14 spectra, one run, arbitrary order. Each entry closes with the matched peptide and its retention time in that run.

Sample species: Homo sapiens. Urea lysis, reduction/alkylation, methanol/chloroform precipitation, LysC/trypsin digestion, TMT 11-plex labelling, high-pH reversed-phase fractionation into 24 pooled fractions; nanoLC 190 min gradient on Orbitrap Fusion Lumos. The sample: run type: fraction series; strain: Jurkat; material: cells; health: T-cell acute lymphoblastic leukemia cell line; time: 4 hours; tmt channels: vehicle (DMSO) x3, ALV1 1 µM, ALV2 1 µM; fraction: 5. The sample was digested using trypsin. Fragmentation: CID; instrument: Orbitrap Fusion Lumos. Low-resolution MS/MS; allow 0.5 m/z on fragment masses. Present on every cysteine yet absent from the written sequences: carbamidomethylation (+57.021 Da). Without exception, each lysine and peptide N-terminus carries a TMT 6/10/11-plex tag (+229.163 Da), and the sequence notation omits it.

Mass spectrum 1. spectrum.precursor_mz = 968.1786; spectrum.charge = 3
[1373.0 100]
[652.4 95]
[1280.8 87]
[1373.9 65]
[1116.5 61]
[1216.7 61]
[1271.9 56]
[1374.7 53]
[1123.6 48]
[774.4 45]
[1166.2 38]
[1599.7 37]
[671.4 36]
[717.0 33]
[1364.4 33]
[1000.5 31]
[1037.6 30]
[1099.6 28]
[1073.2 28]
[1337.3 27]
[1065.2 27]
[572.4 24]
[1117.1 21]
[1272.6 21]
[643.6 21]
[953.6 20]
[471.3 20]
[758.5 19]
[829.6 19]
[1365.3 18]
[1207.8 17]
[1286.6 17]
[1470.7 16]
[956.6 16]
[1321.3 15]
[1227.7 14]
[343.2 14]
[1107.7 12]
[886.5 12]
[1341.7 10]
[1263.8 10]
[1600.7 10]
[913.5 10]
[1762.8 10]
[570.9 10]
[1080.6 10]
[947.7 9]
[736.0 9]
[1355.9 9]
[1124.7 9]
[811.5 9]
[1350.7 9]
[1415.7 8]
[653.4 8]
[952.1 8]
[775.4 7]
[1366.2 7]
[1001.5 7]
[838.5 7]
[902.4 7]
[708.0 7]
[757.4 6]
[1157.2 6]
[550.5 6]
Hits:
* LQTVSAGNVQNEEYPIRPSTLNSR (0.99)
What each peak is: 343.2 [b(1)]; 471.3 [b(2)]; 550.5 [b(9)++]; 570.9 [y(10)++]; 572.4 [b(3)]; 652.4 [y(11)++]; 671.4 [b(4)]; 708.0 [y(12)-H2O++]; 717.0 [y(12)++]; 736.0 [b(12)++]; 757.4 [y(7)-NH3]; 758.5 [b(5)]; 774.4 [y(7)]; 775.4 [y(7) isotope]; 811.5 [b(6)-H2O or y(22)+++]; 829.6 [b(6) or y(14)-H2O++]; 838.5 [y(14)++]; 886.5 [b(7)]; 902.4 [y(15)++]; 913.5 [y(8)-NH3]; 952.1 [y(16)++]; 1000.5 [b(8)]; 1001.5 [b(8) isotope]; 1037.6 [y(18)++]; 1065.2 [b(17)++]; 1073.2 [y(19)++]; 1099.6 [b(9)]; 1107.7 [y(20)-H2O++]; 1116.5 [y(20)++]; 1123.6 [y(10)-NH3]; 1124.7 [y(10)-NH3 isotope]; 1166.2 [y(21)++]; 1207.8 [b(20)++ or y(22)-H2O++]; 1216.7 [y(22)++]; 1227.7 [b(10)]; 1280.8 [y(23)++]; 1286.6 [y(11)-NH3]; 1321.3 [b(22)++]; 1341.7 [b(11)]; 1355.9 [b(23)-H2O++]; 1364.4 [b(23)++]; 1415.7 [y(12)-NH3]; 1470.7 [b(12)]; 1599.7 [b(13)]; 1600.7 [b(13) isotope]; 1762.8 [b(14)]
Recorded at 87.5 min

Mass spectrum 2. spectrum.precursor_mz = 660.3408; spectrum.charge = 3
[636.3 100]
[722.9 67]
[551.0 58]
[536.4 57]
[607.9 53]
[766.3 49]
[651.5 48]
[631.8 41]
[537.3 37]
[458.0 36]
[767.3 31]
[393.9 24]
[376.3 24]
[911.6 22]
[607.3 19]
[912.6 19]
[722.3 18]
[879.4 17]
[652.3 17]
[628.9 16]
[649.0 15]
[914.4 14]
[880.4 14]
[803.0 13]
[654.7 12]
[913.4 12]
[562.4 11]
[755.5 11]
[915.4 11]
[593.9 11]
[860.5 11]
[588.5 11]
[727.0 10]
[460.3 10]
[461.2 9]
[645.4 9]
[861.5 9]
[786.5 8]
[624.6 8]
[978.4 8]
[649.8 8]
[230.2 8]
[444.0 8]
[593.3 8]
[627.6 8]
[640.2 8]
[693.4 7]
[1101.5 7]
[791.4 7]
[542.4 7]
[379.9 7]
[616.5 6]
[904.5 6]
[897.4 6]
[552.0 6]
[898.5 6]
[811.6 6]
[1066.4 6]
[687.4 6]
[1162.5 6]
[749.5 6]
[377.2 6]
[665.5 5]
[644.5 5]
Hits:
* REAAEQWLDDCK (0.99)
What each peak is: 376.3 [y(1)]; 377.2 [y(1) isotope]; 393.9 [b(5)++]; 458.0 [b(6)++]; 536.4 [y(2)]; 551.0 [b(7)++]; 607.3 [b(8)++]; 651.5 [y(3)]; 652.3 [y(3) isotope]; 722.3 [b(10)++]; 766.3 [y(4)]; 767.3 [y(4) isotope]; 786.5 [b(5)]; 879.4 [y(5)]; 897.4 [b(6)-NH3]; 914.4 [b(6)]
Recorded at 64.9 min

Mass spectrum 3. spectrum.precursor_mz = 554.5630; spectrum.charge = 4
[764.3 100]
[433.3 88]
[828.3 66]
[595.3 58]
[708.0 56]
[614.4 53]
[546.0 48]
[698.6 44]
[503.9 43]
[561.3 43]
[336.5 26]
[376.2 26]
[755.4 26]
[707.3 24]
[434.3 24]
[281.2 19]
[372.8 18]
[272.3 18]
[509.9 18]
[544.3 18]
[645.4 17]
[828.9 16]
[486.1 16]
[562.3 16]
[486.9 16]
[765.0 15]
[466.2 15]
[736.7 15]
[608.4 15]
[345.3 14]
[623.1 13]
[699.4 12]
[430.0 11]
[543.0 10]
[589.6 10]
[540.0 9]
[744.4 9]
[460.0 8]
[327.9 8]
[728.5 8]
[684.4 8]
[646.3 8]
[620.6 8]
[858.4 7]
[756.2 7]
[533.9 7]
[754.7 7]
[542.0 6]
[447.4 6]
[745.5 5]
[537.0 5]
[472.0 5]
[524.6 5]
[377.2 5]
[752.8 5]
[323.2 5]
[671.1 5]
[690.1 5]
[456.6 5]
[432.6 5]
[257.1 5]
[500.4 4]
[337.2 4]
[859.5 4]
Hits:
* GVTSAVNIMHSSLQQGK (0.99)
What each peak is: 281.2 [y(3)++]; 345.3 [y(4)++]; 376.2 [y(1)]; 377.2 [y(1) isotope]; 433.3 [y(2)]; 434.3 [y(2) isotope]; 543.0 [b(9)-H2O++]; 544.3 [y(3)-NH3]; 561.3 [y(3)]; 562.3 [y(3) isotope]; 623.1 [y(9)++]; 645.4 [b(5)]; 646.3 [b(5) isotope]; 707.3 [b(12)++]; 736.7 [y(11)++]; 744.4 [b(6)]; 745.5 [b(6) isotope]; 764.3 [b(13)++]; 828.3 [b(14)++]; 858.4 [b(7)]; 859.5 [b(7) isotope]
Recorded at 96.0 min

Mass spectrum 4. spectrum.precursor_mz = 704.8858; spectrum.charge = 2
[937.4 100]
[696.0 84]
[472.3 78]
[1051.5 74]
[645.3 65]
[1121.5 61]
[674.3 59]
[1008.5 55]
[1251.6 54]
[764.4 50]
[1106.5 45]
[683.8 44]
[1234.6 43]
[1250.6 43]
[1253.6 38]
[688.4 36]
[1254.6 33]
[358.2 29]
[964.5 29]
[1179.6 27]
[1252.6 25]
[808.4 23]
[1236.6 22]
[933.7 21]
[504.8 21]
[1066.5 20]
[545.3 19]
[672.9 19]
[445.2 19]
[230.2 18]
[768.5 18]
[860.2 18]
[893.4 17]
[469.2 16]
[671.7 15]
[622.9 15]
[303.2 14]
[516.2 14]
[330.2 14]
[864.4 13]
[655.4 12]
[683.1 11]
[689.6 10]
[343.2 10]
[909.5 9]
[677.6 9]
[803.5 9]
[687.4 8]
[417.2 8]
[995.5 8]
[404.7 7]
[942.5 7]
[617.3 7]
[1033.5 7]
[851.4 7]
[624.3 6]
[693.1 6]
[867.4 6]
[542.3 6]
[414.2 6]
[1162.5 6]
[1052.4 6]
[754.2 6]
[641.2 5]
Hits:
* QSAEYEALIR (0.99)
What each peak is: 330.2 [a(1)]; 358.2 [b(1)]; 417.2 [a(2)]; 445.2 [b(2)]; 472.3 [y(4)]; 516.2 [b(3)]; 617.3 [a(4)]; 645.3 [b(4)]; 696.0 [prec-H2O++]; 764.4 [y(6)]; 808.4 [b(5)]; 893.4 [y(7)]; 909.5 [a(6)]; 937.4 [b(6)]; 964.5 [y(8)]; 1008.5 [b(7)]; 1033.5 [y(9)-H2O]; 1051.5 [y(9)]; 1052.4 [y(9) isotope]; 1121.5 [b(8)]; 1234.6 [b(9)]
Recorded at 62.4 min

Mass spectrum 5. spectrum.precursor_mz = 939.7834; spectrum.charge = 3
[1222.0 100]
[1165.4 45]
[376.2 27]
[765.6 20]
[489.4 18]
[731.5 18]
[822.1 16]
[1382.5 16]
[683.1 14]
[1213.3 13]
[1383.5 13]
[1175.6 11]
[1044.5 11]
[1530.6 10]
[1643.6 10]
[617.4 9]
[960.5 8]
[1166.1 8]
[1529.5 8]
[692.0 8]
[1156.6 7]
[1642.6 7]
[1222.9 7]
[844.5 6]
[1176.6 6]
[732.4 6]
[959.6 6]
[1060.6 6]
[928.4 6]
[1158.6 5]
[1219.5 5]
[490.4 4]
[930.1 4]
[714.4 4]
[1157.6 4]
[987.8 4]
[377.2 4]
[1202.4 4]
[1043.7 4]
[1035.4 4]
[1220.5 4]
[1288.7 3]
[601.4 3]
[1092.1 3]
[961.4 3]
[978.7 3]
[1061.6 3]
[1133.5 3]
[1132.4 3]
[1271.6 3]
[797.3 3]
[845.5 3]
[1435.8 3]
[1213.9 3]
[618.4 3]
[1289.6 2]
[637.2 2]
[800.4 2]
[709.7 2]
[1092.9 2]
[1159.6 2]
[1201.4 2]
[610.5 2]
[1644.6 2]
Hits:
* EYDCYGDSYFIDTDLNQLK (0.99)
What each peak is: 376.2 [y(1)]; 377.2 [y(1) isotope]; 489.4 [y(2)]; 490.4 [y(2) isotope]; 617.4 [y(3)]; 618.4 [y(3) isotope]; 637.2 [b(3)]; 683.1 [b(9)-H2O++]; 692.0 [b(9)++]; 714.4 [y(4)-NH3]; 731.5 [y(4)]; 732.4 [y(4) isotope]; 765.6 [b(10)++]; 797.3 [b(4)]; 822.1 [b(11)++]; 844.5 [y(5)]; 845.5 [y(5) isotope]; 959.6 [y(6)]; 960.5 [b(5)]; 961.4 [b(5) isotope]; 1060.6 [y(7)]; 1061.6 [y(7) isotope]; 1092.1 [b(16)-H2O++]; 1132.4 [b(7)]; 1158.6 [y(8)-NH3]; 1159.6 [y(8)-NH3 isotope]; 1165.4 [b(17)++]; 1175.6 [y(8)]; 1176.6 [y(8) isotope]; 1201.4 [b(8)-H2O]; 1219.5 [b(8)]; 1220.5 [b(8) isotope]; 1222.0 [b(18)++]; 1288.7 [y(9)]; 1289.6 [y(9) isotope]; 1382.5 [b(9)]; 1383.5 [b(9) isotope]; 1435.8 [y(10)]; 1529.5 [b(10)]; 1642.6 [b(11)]
Recorded at 181.3 min

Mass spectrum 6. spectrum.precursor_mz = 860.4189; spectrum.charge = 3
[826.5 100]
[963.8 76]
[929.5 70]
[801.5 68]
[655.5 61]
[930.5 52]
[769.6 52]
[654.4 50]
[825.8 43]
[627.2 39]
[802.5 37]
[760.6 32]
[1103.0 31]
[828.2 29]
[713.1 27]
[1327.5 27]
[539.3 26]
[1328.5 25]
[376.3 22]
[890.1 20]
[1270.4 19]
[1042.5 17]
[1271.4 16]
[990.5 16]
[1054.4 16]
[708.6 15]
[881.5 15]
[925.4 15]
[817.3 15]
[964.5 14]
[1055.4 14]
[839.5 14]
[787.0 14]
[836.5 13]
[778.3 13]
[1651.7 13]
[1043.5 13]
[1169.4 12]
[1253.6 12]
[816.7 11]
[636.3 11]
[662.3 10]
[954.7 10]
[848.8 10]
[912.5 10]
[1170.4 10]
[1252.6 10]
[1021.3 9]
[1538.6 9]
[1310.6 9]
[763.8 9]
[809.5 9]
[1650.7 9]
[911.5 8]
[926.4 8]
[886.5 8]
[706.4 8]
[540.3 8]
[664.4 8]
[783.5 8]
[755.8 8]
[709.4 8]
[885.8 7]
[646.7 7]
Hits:
* DDCGTFEDTGPLLQFDYK (0.99)
What each peak is: 376.3 [y(1)]; 539.3 [y(2)]; 540.3 [y(2) isotope]; 627.2 [y(8)++ or b(9)-H2O++]; 654.4 [y(3)]; 655.5 [y(9)++]; 664.4 [b(10)++]; 713.1 [b(11)++]; 760.6 [b(12)-H2O++]; 763.8 [y(11)++]; 769.6 [b(12)++]; 778.3 [b(5)]; 783.5 [y(4)-H2O]; 801.5 [y(4)]; 802.5 [y(4) isotope]; 825.8 [b(13)++]; 828.2 [y(12)++]; 890.1 [b(14)++]; 911.5 [y(5)-H2O]; 912.5 [y(5)-NH3]; 925.4 [b(6)]; 926.4 [b(6) isotope]; 929.5 [y(5)]; 930.5 [y(5) isotope]; 963.8 [b(15)++]; 1021.3 [b(16)++]; 1042.5 [y(6)]; 1043.5 [y(6) isotope]; 1054.4 [b(7)]; 1169.4 [b(8)]; 1170.4 [b(8) isotope]; 1252.6 [y(8)]; 1270.4 [b(9)]; 1271.4 [b(9) isotope]; 1327.5 [b(10)]; 1328.5 [b(10) isotope]; 1650.7 [b(13)]
Recorded at 179.2 min

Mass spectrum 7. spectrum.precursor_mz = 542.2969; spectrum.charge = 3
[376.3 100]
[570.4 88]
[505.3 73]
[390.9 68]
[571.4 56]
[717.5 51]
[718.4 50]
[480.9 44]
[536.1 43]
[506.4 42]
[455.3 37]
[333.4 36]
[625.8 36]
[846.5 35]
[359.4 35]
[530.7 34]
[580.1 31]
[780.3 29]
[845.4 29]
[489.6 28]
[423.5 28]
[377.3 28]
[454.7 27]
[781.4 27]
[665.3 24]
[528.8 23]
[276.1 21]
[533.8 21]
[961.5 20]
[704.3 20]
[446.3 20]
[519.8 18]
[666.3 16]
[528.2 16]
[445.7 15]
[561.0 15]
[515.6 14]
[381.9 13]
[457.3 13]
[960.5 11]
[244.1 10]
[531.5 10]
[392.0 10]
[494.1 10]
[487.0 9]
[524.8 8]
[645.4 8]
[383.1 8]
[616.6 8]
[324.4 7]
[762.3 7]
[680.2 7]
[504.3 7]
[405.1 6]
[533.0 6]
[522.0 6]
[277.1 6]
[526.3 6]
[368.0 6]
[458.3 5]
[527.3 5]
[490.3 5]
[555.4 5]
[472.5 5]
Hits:
* NLLFQDCEK (0.99)
What each peak is: 333.4 [y(3)++]; 359.4 [b(4)++]; 376.3 [y(1)]; 377.3 [y(1) isotope]; 390.9 [y(4)++]; 423.5 [b(5)++]; 445.7 [y(5)-H2O++]; 454.7 [y(5)++]; 457.3 [b(2)]; 458.3 [b(2) isotope]; 480.9 [b(6)++]; 505.3 [y(2)]; 528.2 [y(6)++]; 561.0 [b(7)++]; 570.4 [b(3)]; 625.8 [b(8)++]; 665.3 [y(3)]; 717.5 [b(4)]; 762.3 [y(4)-H2O]; 780.3 [y(4)]; 845.4 [b(5)]; 960.5 [b(6)]
Recorded at 95.4 min

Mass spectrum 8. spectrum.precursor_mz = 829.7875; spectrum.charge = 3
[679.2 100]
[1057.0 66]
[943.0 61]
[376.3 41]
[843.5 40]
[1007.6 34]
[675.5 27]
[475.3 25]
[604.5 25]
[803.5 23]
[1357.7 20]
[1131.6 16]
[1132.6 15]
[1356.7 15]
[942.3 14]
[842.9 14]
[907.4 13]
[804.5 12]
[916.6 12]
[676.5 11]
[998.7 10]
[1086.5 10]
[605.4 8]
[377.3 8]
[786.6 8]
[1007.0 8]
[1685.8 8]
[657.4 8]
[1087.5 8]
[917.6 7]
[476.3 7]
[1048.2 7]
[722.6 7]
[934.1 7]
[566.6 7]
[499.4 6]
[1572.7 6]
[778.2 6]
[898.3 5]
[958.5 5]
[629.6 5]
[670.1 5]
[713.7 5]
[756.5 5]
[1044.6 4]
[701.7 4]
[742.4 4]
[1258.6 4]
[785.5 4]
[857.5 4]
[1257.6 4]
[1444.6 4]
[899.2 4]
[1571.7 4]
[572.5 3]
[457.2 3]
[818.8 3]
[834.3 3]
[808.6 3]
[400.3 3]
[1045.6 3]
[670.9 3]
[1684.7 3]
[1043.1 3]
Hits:
* AVVNEDTQGNVSQLQAEVK (0.99)
What each peak is: 376.3 [y(1)]; 377.3 [y(1) isotope]; 400.3 [b(2)]; 457.2 [y(2)-H2O]; 475.3 [y(2)]; 476.3 [y(2) isotope]; 499.4 [b(3)]; 566.6 [y(8)++]; 572.5 [b(9)++]; 604.5 [y(3)]; 605.4 [y(3) isotope]; 629.6 [b(10)++]; 657.4 [y(4)-H2O]; 675.5 [y(4)]; 676.5 [y(4) isotope]; 679.2 [b(11)++]; 701.7 [y(11)++]; 742.4 [b(5)]; 756.5 [y(12)-H2O++]; 785.5 [y(5)-H2O]; 803.5 [y(5)]; 804.5 [y(5) isotope]; 842.9 [b(14)++]; 857.5 [b(6)]; 907.4 [b(15)++]; 916.6 [y(6)]; 917.6 [y(6) isotope]; 942.3 [b(16)++]; 958.5 [b(7)]; 1007.0 [b(17)++]; 1057.0 [b(18)++]; 1086.5 [b(8)]; 1087.5 [b(8) isotope]; 1131.6 [y(8)]; 1257.6 [b(10)]; 1356.7 [b(11)]; 1571.7 [b(13)]; 1684.7 [b(14)]
Recorded at 90.6 min

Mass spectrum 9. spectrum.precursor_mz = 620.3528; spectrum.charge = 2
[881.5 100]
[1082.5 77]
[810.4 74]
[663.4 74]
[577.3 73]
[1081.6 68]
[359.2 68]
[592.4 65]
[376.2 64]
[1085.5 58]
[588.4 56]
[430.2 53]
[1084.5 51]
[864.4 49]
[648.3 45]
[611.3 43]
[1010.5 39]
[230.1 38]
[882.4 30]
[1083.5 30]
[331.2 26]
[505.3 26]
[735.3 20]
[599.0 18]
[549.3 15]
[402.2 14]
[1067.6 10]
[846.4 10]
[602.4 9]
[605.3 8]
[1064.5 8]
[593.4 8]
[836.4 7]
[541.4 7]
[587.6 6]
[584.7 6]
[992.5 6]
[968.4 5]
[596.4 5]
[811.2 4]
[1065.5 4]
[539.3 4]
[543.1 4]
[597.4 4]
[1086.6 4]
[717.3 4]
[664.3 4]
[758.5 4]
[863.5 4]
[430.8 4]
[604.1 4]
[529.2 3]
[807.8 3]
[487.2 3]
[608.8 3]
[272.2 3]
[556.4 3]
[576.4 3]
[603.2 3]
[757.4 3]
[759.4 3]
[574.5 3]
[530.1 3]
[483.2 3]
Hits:
* EAFASEK (0.99)
What each peak is: 331.2 [a(1)]; 359.2 [b(1)]; 376.2 [y(1)]; 402.2 [a(2)]; 430.2 [b(2)]; 487.2 [y(2)-H2O]; 505.3 [y(2)]; 549.3 [a(3)]; 577.3 [b(3)]; 592.4 [y(3)]; 593.4 [y(3) isotope]; 611.3 [prec-H2O++]; 648.3 [b(4)]; 663.4 [y(4)]; 664.3 [y(4) isotope]; 717.3 [b(5)-H2O]; 735.3 [b(5)]; 810.4 [y(5)]; 811.2 [y(5) isotope]; 836.4 [a(6)]; 846.4 [b(6)-H2O]; 863.5 [y(6)-H2O]; 864.4 [b(6)]; 881.5 [y(6)]; 882.4 [y(6) isotope]
Recorded at 33.4 min

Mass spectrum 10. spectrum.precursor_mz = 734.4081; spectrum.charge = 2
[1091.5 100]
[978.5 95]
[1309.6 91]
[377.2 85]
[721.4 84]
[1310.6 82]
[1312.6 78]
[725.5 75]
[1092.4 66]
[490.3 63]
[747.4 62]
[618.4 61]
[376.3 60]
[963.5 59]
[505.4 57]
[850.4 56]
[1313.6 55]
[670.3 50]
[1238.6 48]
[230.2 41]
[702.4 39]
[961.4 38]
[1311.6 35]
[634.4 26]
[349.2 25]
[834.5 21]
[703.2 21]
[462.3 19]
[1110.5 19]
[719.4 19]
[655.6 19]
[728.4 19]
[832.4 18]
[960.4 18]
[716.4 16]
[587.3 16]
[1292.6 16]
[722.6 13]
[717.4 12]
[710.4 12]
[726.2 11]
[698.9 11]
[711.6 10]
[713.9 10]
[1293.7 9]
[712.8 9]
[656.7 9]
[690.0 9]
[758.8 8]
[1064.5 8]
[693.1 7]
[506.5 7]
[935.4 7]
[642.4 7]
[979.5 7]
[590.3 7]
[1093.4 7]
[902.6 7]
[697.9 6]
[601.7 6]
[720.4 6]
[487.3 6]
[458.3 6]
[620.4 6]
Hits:
* FIQESEEK (0.99)
What each peak is: 349.2 [a(1)]; 376.3 [y(1)]; 377.2 [b(1)]; 462.3 [a(2)]; 487.3 [y(2)-H2O]; 490.3 [b(2)]; 505.4 [y(2)]; 506.5 [y(2) isotope]; 590.3 [a(3)]; 618.4 [b(3)]; 634.4 [y(3)]; 719.4 [a(4)]; 721.4 [y(4)]; 722.6 [y(4) isotope]; 725.5 [prec-H2O++]; 726.2 [prec-NH3++]; 747.4 [b(4)]; 832.4 [y(5)-H2O]; 834.5 [b(5)]; 850.4 [y(5)]; 935.4 [a(6)]; 960.4 [y(6)-H2O]; 963.5 [b(6)]; 978.5 [y(6)]; 979.5 [y(6) isotope]; 1091.5 [y(7)]
Recorded at 52.1 min

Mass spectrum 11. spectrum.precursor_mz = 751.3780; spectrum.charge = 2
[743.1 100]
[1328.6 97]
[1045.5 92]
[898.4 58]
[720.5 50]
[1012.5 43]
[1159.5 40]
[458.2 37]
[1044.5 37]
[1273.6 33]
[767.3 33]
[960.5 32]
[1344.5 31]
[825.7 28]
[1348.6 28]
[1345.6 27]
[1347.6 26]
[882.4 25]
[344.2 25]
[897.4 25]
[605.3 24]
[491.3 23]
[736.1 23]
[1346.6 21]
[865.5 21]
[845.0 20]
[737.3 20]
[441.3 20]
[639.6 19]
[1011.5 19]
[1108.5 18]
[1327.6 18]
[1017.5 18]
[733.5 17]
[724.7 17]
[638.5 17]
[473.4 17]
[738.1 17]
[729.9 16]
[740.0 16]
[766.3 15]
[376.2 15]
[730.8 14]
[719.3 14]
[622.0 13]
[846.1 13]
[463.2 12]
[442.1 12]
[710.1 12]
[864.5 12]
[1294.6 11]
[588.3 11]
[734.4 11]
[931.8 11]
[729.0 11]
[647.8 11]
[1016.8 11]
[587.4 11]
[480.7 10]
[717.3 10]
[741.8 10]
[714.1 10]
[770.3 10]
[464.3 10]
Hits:
* NFFQMFPADR (0.99)
What each peak is: 344.2 [b(1)]; 458.2 [y(4)]; 463.2 [a(2)]; 491.3 [b(2)]; 588.3 [y(5)-NH3]; 605.3 [y(5)]; 719.3 [y(6)-NH3]; 766.3 [b(4)]; 864.5 [y(7)]; 897.4 [b(5)]; 1011.5 [y(8)]; 1044.5 [b(6)]; 1327.6 [b(9)]
Recorded at 159.5 min

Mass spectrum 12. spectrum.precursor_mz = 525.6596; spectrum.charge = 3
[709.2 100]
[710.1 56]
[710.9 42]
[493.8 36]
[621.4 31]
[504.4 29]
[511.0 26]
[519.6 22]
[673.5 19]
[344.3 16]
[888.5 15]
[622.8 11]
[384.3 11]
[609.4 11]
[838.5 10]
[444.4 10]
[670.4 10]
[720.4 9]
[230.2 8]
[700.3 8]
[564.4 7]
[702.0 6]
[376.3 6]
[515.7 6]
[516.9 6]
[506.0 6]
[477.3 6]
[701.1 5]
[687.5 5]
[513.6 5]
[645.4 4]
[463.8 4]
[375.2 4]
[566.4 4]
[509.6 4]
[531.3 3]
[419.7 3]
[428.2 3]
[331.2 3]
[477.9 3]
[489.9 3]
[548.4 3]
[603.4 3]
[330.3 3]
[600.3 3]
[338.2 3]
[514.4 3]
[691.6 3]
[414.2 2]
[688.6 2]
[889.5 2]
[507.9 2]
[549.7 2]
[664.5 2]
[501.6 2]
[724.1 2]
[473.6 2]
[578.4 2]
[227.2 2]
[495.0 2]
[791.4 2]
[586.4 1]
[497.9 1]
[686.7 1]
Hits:
* TISRPAVGSTK (0.99)
What each peak is: 331.2 [b(1)]; 344.3 [b(4)++]; 376.3 [y(1)]; 444.4 [b(2)]; 477.3 [y(2)]; 477.9 [b(7)++]; 519.6 [prec-H2O+++]; 531.3 [b(3)]; 564.4 [y(3)]; 566.4 [y(9)++]; 600.3 [b(10)++]; 603.4 [y(4)-H2O]; 621.4 [y(4)]; 622.8 [y(10)++]; 670.4 [b(4)-NH3]; 687.5 [b(4)]; 688.6 [b(4) isotope]; 720.4 [y(5)]; 791.4 [y(6)]; 838.5 [b(6)-NH3]; 888.5 [y(7)]; 889.5 [y(7) isotope]
Recorded at 25.0 min

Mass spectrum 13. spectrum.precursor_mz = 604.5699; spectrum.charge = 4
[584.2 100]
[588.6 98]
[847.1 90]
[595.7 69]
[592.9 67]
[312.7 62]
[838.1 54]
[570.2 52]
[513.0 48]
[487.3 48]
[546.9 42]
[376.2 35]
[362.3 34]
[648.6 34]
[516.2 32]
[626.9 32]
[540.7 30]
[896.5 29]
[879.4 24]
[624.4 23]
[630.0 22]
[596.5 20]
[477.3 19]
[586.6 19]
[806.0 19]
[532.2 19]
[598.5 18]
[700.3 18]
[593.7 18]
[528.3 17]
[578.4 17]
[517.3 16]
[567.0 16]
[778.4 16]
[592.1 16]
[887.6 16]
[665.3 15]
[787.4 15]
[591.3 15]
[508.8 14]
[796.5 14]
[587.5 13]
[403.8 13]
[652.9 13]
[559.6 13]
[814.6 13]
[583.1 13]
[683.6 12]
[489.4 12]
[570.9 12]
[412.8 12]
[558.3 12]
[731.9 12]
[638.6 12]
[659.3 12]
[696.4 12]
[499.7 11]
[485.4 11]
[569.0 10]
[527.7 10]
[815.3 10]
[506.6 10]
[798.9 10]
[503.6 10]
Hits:
* SVAHVTEADLFHTIETLM[+15.9949]R (0.99)
What each peak is: 312.7 [b(4)++]; 362.3 [b(5)++]; 412.8 [b(6)++]; 477.3 [b(7)++]; 487.3 [b(3)]; 513.0 [b(8)++ or b(12)+++]; 546.9 [b(13)+++]; 570.2 [b(9)++]; 624.4 [b(4)]; 626.9 [b(10)++]; 665.3 [y(5)]; 696.4 [y(11)++]; 731.9 [y(12)++]; 778.4 [y(6)]; 796.5 [y(13)++ or a(6)]; 847.1 [y(14)++]; 879.4 [y(7)]; 896.5 [y(15)++]
Recorded at 172.6 min

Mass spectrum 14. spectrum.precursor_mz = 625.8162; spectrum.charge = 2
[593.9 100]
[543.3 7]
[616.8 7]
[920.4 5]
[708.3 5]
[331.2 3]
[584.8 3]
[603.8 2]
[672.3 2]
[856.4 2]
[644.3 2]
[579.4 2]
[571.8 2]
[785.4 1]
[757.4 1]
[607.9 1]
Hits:
* TPDEIM[+15.9949]SGR (0.99)
What each peak is: 331.2 [b(1)]; 543.3 [b(3)]; 616.8 [prec-H2O++]; 644.3 [a(4)]; 672.3 [b(4)]; 708.3 [y(6)]; 785.4 [b(5)]; 920.4 [y(8)]
Recorded at 16.2 min